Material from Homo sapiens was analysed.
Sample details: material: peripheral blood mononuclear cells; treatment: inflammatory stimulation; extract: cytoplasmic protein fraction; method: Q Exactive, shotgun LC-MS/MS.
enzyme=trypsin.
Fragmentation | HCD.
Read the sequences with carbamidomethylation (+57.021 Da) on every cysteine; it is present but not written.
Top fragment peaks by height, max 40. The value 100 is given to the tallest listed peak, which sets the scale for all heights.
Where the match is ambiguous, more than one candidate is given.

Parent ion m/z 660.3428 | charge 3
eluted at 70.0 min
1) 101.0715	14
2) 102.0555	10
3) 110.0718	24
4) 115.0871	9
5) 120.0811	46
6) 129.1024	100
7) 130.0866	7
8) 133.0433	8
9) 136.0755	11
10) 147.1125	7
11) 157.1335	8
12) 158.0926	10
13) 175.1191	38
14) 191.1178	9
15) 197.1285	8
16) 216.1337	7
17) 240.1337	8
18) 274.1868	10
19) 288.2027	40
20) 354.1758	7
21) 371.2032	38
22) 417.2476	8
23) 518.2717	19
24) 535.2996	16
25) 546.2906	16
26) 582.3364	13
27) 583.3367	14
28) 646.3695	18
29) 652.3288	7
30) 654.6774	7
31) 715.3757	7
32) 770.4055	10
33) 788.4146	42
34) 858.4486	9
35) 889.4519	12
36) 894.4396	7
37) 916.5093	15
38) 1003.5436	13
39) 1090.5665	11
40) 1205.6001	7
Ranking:
* RVDFKQDSSKELEELR - secure
Formula: C84H139N25O30; Calculated monoisotopic mass: 1978.0120 Da; Bond coverage: 12 of 15; Protein match: Spliceosome associated factor 3, U4/U6 recycling protein (SART3, Q15020); Position in protein: 431-446; Species: Homo sapiens; Neutral mass: 1978.007 Da; Order taken from the database: R1-D3, E11-L12
Fragment matches:
- 101.0715: imm Q
- 102.0555: imm E
- 120.0811: b2-NH3++
- 158.0926: y1-NH3
- 175.1191: y1
- 216.1337: internal SK
- 288.2027: y2
- 354.1758: b3-NH3
- 371.2032: b3
- 417.2476: y3
- 518.2717: b4
- 546.2906: y4
- 646.3695: b5
- 770.4055: y6-H2O
- 788.4146: y6
- 889.4519: b7
- 894.4396: b15-NH3++
- 916.5093: y7
- 1003.5436: y8
- 1090.5665: y9
- 1205.6001: y10